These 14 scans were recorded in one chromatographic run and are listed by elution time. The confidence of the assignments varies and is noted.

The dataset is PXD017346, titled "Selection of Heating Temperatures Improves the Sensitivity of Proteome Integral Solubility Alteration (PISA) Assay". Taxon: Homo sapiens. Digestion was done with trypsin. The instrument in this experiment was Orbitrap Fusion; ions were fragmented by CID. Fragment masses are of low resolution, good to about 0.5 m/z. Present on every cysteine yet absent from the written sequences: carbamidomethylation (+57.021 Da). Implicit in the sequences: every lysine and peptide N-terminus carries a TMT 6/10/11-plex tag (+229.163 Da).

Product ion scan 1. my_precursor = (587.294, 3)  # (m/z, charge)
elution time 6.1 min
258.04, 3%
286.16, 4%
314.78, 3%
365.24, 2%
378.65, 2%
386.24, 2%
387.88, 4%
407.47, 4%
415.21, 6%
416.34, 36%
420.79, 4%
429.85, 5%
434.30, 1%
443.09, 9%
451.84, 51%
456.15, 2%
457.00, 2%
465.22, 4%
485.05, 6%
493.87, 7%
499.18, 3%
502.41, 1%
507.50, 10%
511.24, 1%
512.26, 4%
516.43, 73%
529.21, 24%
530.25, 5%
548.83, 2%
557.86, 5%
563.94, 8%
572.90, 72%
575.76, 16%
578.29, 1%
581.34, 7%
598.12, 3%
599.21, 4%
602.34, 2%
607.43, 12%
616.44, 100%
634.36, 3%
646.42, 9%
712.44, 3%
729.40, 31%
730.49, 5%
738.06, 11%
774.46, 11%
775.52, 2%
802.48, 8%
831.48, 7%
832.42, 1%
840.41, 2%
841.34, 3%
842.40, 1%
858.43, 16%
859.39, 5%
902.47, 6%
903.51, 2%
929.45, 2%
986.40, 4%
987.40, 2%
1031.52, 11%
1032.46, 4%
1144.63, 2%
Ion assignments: 616.44 is b10++ or y5, 516.43 is b8++, 572.90 is b9++, 451.84 is b7++, 416.34 is b2, 729.40 is y6, 529.21 is y4, 858.43 is y7, 607.43 is b10-H2O++, 774.46 is b5, 738.06 is b12++, 1031.52 is b8, 507.50 is b8-H2O++, 646.42 is b4, 563.94 is b9-H2O++, 831.48 is b6, 493.87 is y9++, 415.21 is y3, 902.47 is b7, 730.49 is y6 M+1, 557.86 is y10++, 859.39 is y7 M+1, 530.25 is y4 M+1, 429.85 is y7++, 986.40 is y9, 1032.46 is b8 M+1, 465.22 is y8++, 286.16 is y2, 512.26 is y4-NH3, 712.44 is y6-NH3, 775.52 is b5 M+1, 840.41 is y7-H2O, 548.83 is y10-H2O++, 929.45 is y8, 365.24 is y6++, 987.40 is y9 M+1, 903.51 is b7 M+1, 1144.63 is b9, 832.42 is b6 M+1
Leading candidate: SVTEQGAELSNEE(-18.01)R
Certainty: more likely than not
Lower-ranked matches: SVTEQGAELSNE(-18.01)ER [less likely]

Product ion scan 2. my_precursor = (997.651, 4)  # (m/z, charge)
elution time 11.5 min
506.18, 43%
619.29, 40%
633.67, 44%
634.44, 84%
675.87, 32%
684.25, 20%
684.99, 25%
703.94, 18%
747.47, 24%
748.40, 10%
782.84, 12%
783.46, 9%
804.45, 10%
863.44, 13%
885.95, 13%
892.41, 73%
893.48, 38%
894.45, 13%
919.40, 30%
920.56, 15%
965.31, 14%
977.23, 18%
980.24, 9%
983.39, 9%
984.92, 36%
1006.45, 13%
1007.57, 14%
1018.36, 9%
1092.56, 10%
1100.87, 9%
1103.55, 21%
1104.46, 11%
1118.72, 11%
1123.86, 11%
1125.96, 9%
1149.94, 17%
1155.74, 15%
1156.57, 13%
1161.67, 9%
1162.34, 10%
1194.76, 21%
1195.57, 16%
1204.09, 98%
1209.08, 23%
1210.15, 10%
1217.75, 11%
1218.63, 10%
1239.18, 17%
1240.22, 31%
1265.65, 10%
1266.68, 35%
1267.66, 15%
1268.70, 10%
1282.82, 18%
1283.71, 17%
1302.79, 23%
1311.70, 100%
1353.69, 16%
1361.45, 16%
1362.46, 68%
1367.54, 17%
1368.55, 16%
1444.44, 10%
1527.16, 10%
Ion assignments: 1311.70 is b21++, 892.41 is b5, 506.18 is y4, 619.29 is y5, 893.48 is b5 M+1, 1266.68 is b8, 919.40 is y8, 747.47 is y6, 1103.55 is b7, 1282.82 is y23++, 1367.54 is b9, 1239.18 is y22++, 1361.45 is y25++, 1368.55 is b9 M+1, 920.56 is y8 M+1, 1267.66 is b8 M+1, 1006.45 is y9, 885.95 is y16++, 1217.75 is b19++, 1104.46 is b7 M+1, 804.45 is y7, 748.40 is y6 M+1
Leading candidate: VCECNPNYTGSACDCSLDTSTCEASN(+0.98)GQICNGR
Certainty: highly likely
Lower-ranked matches: n/a
Share of listed intensity explained: 40% | Backbone bonds with an ion: 15 of 32 | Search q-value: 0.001 | Species: Homo sapiens

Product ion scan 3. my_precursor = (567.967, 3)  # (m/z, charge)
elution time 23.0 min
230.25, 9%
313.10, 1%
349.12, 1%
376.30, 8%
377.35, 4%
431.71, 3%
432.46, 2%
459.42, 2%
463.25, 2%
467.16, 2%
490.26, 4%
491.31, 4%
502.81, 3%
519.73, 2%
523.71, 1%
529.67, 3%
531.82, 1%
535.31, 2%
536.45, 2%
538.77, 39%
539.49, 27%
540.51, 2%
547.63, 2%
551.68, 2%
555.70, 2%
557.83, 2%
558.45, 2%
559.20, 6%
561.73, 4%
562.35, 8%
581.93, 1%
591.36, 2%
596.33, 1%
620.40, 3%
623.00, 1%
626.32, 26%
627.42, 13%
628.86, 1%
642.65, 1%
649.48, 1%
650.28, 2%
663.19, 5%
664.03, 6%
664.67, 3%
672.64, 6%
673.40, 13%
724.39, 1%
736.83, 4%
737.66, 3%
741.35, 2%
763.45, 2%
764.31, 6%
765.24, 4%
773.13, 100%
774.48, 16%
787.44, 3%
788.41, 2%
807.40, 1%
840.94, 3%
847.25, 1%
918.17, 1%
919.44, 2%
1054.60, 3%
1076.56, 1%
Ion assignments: 538.77 is b7++ or y7++, 626.32 is y3, 562.35 is precursor-H2O+++, 376.30 is y1, 377.35 is b1, 620.40 is b8++, 431.71 is y5++, 463.25 is y2, 1076.56 is b7
Leading candidate: FYSVNVDYSK, carrying a sodium ion in place of a proton (+21.982 Da) at an undetermined site
Certainty: highly likely
Lower-ranked matches: n/a
Species: Homo sapiens

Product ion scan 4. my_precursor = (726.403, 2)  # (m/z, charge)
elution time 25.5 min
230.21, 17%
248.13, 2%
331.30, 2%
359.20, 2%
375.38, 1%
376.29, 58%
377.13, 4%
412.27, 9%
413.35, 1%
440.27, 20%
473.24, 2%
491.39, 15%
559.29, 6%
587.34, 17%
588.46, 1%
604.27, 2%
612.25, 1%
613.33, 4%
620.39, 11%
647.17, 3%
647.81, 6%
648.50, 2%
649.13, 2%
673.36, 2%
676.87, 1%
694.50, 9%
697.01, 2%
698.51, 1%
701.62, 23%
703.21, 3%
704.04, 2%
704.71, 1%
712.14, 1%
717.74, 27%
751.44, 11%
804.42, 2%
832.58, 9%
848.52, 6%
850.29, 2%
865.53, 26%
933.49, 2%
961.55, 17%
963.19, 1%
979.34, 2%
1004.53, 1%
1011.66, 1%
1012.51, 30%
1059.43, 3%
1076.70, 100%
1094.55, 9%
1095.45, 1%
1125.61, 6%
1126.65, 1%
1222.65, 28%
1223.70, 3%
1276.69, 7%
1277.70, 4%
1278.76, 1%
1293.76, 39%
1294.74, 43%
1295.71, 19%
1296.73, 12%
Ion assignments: 1076.70 is b7, 376.29 is y1, 1012.51 is y6, 717.74 is precursor-H2O++, 865.53 is y5, 701.62 is b4, 440.27 is b2, 961.55 is b6, 587.34 is b3, 491.39 is y2, 751.44 is y4, 620.39 is y3, 832.58 is b5, 412.27 is a2, 559.29 is a3, 1125.61 is y7, 848.52 is y5-NH3, 377.13 is y1 M+1, 1059.43 is b7-NH3, 359.20 is y1-NH3, 588.46 is b3 M+1, 1126.65 is y7 M+1
Leading candidate: PLFNMEDK
Certainty: almost certain
Lower-ranked matches: n/a
Share of listed intensity explained: 62% | Backbone bonds with an ion: 7 of 7 | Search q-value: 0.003 | Species: Homo sapiens

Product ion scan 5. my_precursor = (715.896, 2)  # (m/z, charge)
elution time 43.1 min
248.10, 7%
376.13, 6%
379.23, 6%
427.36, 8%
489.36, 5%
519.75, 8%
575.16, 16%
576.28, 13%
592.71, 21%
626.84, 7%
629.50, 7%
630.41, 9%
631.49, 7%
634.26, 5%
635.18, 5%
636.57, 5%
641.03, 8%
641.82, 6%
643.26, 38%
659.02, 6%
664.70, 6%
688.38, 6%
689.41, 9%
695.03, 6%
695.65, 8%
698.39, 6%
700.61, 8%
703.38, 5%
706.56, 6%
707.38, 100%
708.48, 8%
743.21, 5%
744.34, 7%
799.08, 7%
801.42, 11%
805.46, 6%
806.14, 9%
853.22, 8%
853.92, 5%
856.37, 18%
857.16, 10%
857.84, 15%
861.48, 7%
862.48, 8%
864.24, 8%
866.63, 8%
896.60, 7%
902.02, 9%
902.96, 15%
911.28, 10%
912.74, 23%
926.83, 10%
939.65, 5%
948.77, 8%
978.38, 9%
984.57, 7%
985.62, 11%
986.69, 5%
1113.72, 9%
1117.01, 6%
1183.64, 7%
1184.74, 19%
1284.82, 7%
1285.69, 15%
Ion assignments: 856.37 is b5, 575.16 is y5, 801.42 is y7, 630.41 is b3, 248.10 is y2, 984.57 is b6, 1183.64 is b8, 1284.82 is b9, 688.38 is y6, 743.21 is b4
Leading candidate: WDVLIQQATQ
Certainty: almost certain
Lower-ranked matches: n/a
Share of listed intensity explained: 14% | Backbone bonds with an ion: 6 of 9 | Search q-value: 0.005 | Species: Homo sapiens

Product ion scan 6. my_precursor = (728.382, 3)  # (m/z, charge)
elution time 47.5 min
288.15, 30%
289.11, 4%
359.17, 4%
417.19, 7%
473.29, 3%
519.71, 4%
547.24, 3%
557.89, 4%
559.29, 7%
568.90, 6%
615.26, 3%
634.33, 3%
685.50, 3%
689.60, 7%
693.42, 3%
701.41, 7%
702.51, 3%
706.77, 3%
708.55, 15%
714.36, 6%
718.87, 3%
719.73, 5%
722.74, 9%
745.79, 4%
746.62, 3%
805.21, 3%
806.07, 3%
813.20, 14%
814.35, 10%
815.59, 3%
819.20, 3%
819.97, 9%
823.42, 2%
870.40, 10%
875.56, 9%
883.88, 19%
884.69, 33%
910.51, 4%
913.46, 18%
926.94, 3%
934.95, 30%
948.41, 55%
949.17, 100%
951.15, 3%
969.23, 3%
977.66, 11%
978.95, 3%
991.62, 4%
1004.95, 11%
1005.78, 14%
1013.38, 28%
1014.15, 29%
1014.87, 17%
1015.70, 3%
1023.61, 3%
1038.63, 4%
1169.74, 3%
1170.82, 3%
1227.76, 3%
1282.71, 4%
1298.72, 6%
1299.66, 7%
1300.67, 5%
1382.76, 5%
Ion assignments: nothing assigned
Leading candidate: no peptide assigned

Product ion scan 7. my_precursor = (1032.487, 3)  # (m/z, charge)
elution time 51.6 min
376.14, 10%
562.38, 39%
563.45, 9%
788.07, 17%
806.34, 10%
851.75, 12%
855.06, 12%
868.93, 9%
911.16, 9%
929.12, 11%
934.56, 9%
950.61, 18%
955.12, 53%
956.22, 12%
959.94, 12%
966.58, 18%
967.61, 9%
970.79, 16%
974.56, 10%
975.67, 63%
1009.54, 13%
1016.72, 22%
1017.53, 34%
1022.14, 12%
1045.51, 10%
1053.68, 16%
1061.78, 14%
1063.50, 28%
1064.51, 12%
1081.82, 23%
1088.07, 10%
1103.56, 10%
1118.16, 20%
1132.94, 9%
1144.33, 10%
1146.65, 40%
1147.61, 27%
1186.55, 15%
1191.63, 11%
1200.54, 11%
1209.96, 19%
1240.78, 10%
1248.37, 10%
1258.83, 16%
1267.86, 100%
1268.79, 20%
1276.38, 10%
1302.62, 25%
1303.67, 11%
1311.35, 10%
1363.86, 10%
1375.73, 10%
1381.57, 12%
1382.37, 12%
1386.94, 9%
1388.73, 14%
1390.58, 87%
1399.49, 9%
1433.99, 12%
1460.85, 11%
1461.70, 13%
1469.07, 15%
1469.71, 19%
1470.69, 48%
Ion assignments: 1267.86 is b19++, 1390.58 is y21++, 975.67 is y14++, 1146.65 is b8, 562.38 is y3, 1063.50 is y7, 1147.61 is b8 M+1, 1081.82 is b16++, 1118.16 is y17++, 1209.96 is b18++, 950.61 is b14-H2O++, 1388.73 is b10, 1061.78 is y16++, 959.94 is b14++, 1064.51 is y7 M+1, 1191.63 is y18++, 1311.35 is b20++, 974.56 is b6, 1375.73 is y10-H2O, 1045.51 is y7-H2O, 376.14 is y1, 911.16 is y13++, 934.56 is y6, 563.45 is y3 M+1
Leading candidate: SPWNFLGDELYEQSDEEQDSVK, carrying a sodium ion in place of a proton (+21.982 Da) at an undetermined site
Certainty: highly likely
Lower-ranked matches: n/a
Species: Homo sapiens

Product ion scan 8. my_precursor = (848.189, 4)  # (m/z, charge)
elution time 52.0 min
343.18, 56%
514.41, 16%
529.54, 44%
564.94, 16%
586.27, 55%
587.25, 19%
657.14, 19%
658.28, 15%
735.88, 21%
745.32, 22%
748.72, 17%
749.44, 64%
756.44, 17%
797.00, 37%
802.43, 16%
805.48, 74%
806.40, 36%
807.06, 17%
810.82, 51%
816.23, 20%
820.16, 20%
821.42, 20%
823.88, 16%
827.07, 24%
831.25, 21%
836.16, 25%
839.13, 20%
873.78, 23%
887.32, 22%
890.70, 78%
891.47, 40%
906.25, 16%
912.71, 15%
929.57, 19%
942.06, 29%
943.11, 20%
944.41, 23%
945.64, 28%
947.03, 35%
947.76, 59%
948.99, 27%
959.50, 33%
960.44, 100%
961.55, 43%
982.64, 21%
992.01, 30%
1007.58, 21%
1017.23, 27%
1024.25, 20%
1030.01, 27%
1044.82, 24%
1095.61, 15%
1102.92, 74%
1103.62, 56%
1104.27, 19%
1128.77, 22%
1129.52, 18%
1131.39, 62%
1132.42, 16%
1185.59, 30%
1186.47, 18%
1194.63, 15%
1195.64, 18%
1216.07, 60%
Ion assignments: 960.44 is b8, 890.70 is y18++, 1102.92 is y22++, 1131.39 is y23++, 343.18 is y3, 586.27 is y5, 961.55 is b8 M+1, 947.03 is y19++, 1185.59 is b11, 745.32 is b5, 587.25 is y5 M+1, 1186.47 is b11 M+1, 756.44 is y7
Leading candidate: TLDGEAGSPAGPDVLPTDGQAAAAQLVAGWPAR isolated at M+1
Certainty: highly likely
Lower-ranked matches: n/a
Share of listed intensity explained: 31% | Backbone bonds with an ion: 9 of 32 | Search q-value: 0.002 | Species: Homo sapiens

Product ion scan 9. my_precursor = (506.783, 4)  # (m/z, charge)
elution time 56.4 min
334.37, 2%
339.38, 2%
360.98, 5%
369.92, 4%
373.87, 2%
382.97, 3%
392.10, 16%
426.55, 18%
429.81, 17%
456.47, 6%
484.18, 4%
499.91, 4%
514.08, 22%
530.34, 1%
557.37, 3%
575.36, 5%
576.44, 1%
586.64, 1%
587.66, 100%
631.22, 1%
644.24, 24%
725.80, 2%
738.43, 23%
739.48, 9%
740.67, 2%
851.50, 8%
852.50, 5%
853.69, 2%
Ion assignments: 587.66 is y8++, 644.24 is y9++, 738.43 is b4, 514.08 is y7++, 426.55 is b5++, 429.81 is y9+++, 392.10 is y8+++, 739.48 is b4 M+1, 851.50 is b5, 852.50 is b5 M+1, 575.36 is b3, 484.18 is y10+++, 499.91 is b6++, 382.97 is y5++, 576.44 is b3 M+1
Leading candidate: IMTYLFDFPHGPK
Certainty: almost certain
Lower-ranked matches: n/a
Share of listed intensity explained: 89% | Backbone bonds with an ion: 5 of 12 | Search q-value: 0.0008 | Species: Homo sapiens

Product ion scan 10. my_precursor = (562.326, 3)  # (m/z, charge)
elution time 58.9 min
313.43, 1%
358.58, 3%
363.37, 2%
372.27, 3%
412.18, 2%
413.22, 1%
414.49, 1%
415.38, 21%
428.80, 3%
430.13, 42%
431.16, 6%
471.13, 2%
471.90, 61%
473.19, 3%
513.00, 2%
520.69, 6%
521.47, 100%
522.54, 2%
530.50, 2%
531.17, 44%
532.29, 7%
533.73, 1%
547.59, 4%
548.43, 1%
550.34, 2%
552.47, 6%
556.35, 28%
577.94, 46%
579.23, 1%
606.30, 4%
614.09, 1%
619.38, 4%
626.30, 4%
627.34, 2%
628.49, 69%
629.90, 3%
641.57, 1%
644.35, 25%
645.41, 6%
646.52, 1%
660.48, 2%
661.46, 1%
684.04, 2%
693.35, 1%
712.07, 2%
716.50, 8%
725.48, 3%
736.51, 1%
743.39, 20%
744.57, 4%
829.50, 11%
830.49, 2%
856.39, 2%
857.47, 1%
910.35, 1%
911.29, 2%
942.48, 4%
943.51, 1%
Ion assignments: 521.47 is b8++, 628.49 is b10++, 471.90 is b7++, 577.94 is b9++, 531.17 is y5, 430.13 is y4, 644.35 is y6, 415.38 is b6++, 743.39 is y7, 829.50 is b6, 716.50 is b5, 532.29 is y5 M+1, 431.16 is y4 M+1, 942.48 is b7, 626.30 is y6-H2O, 744.57 is y7 M+1, 428.80 is y8++, 372.27 is y7++, 830.49 is b6 M+1, 856.39 is y8, 412.18 is y4-H2O, 627.34 is y6-H2O M+1, 857.47 is y8 M+1, 943.51 is b7 M+1
Leading candidate: CLAAALIVLTES(-18.01)GR
Certainty: less likely
Lower-ranked matches: CLAAALIVLTE(-18.01)SGR [less likely]; CLAAALIVLT(-18.01)ESGR [less likely]
Species: Homo sapiens

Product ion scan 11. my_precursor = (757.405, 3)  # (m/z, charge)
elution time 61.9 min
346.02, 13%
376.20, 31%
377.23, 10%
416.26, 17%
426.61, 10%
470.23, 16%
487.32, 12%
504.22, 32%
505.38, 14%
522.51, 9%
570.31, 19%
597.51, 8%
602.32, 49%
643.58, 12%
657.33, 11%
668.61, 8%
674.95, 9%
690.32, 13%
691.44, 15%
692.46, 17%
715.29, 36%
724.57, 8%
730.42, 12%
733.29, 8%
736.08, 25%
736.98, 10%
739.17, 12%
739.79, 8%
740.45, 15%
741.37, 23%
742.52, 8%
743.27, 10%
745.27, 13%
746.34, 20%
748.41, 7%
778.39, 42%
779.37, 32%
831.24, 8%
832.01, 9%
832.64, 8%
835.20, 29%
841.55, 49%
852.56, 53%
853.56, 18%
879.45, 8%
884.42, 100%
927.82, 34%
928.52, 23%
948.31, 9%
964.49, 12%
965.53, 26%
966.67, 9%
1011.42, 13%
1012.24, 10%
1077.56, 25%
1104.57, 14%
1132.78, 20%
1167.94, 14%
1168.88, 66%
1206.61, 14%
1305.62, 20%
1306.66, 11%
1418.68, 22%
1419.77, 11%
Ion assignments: 852.56 is y7, 602.32 is y5, 778.39 is b11++, 715.29 is y6, 927.82 is b14++, 835.20 is b12++, 965.53 is y8, 1077.56 is b7, 1418.68 is b10, 1305.62 is b9, 570.31 is b3, 853.56 is y7 M+1, 416.26 is y3, 1206.61 is b8, 964.49 is y16++, 1306.66 is b9 M+1, 657.33 is b4, 1419.77 is b10 M+1, 966.67 is y8 M+1, 597.51 is y10++
Leading candidate: NLLSSW(+31.99)DEVIHIADQLR
Certainty: highly likely
Lower-ranked matches: n/a
Share of listed intensity explained: 37% | Backbone bonds with an ion: 10 of 16 | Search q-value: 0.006 | Species: Homo sapiens

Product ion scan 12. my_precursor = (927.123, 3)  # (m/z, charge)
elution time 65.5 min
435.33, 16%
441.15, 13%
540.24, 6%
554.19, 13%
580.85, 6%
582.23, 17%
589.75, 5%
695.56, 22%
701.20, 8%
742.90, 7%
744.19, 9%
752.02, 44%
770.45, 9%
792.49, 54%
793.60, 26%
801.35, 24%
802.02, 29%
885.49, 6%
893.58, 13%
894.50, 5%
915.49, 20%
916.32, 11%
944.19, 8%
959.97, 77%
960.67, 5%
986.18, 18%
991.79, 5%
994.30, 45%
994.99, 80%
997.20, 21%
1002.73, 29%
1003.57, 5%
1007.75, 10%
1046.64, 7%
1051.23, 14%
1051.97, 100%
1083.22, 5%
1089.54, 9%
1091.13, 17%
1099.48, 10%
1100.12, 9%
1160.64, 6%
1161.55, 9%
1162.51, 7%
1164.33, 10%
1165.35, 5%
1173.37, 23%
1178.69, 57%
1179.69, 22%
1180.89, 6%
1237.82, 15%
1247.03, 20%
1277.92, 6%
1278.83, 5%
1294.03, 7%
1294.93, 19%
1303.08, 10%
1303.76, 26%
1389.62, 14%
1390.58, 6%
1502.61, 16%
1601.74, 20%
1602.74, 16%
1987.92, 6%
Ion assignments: 1178.69 is y10, 792.49 is y6, 994.30 is b15++, 752.02 is b10++, 793.60 is y6 M+1, 801.35 is b11++, 1173.37 is b18++, 1179.69 is y10 M+1, 695.56 is y5 or b9++, 1601.74 is b11, 1247.03 is b19++, 582.23 is y4, 1602.74 is b11 M+1, 435.33 is y3, 1502.61 is b10, 1237.82 is b19-H2O++, 1389.62 is b9, 893.58 is y7, 1303.08 is b20++, 1099.48 is b17++, 1007.75 is y8, 1164.33 is b18-H2O++, 770.45 is b4, 944.19 is b14++, 742.90 is b10-H2O++, 1294.03 is b20-H2O++, 580.85 is y10-H2O++, 1390.58 is b9 M+1, 1987.92 is b15, 540.24 is b2, 1160.64 is y10-H2O, 885.49 is b5, 1277.92 is y11, 894.50 is y7 M+1, 1278.83 is y11 M+1, 589.75 is y10++
Leading candidate: FYTEDGNW(+31.99)DLVGNNTPIFFIR
Certainty: highly likely
Lower-ranked matches: n/a
Share of listed intensity explained: 51% | Backbone bonds with an ion: 13 of 20 | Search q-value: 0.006

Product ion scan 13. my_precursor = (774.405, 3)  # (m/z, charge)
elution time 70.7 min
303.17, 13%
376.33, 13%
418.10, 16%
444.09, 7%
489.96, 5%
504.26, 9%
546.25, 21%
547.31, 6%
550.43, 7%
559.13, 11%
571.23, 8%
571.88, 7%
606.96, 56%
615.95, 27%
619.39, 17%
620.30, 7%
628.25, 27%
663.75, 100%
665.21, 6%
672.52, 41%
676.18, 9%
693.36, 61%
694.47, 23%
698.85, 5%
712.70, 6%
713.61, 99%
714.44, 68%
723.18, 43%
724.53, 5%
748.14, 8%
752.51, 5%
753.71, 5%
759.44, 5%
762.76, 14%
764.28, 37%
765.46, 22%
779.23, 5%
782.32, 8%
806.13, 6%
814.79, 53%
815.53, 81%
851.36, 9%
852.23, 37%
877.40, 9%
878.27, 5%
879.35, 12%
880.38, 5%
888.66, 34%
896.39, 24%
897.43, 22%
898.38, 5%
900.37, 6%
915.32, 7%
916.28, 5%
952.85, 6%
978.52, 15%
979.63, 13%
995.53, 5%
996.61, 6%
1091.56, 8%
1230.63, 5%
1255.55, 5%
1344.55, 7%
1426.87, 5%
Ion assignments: 693.36 is y5, 606.96 is b9-H2O++, 814.79 is b13++, 723.18 is b11++, 672.52 is b10++, 764.28 is y6, 888.66 is b14++, 615.95 is b9++, 694.47 is y5 M+1, 765.46 is y6 M+1, 546.25 is y4, 418.10 is y3, 978.52 is y8, 303.17 is y2, 877.40 is y7, 782.32 is y14++, 1091.56 is y9, 915.32 is b6, 547.31 is y4 M+1, 878.27 is y7 M+1, 759.44 is b4, 1230.63 is b9, 489.96 is y8++, 916.28 is b6 M+1
Leading candidate: DVPW(+31.99)GVDSLITLAFQDQR
Certainty: highly likely
Lower-ranked matches: n/a
Share of listed intensity explained: 43% | Backbone bonds with an ion: 10 of 17 | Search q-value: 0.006 | Species: Homo sapiens

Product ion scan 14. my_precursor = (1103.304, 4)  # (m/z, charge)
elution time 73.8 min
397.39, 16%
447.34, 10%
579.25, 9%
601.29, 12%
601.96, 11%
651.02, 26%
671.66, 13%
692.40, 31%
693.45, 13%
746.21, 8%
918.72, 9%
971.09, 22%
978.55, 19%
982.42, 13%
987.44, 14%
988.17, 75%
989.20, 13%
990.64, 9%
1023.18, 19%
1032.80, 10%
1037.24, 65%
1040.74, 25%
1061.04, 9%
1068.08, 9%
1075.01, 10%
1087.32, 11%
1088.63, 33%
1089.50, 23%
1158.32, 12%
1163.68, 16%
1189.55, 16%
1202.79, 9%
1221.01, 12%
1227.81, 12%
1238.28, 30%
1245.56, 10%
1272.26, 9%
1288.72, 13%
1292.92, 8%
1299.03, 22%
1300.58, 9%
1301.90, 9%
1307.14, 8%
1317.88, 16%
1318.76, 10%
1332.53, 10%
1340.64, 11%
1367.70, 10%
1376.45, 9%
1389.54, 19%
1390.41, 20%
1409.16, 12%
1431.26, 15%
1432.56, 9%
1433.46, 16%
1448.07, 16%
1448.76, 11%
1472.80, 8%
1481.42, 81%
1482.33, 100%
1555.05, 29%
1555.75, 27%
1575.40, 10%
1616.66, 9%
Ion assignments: 1481.42 is y24++, 988.17 is y24+++, 1037.24 is y25+++, 1088.63 is b7, 692.40 is b3, 1555.05 is y25++, 1089.50 is b7 M+1, 1389.54 is y22++, 693.45 is b3 M+1, 1340.64 is y21++, 1245.56 is y8, 579.25 is b2, 1432.56 is y23++, 1300.58 is b9, 1068.08 is y16++
Leading candidate: WYIPLADLVFPSPEESEASPQVHPFPDHELEDMK isolated at M+2
Certainty: highly likely
Lower-ranked matches: n/a
Share of listed intensity explained: 36% | Backbone bonds with an ion: 10 of 33 | Species: Homo sapiens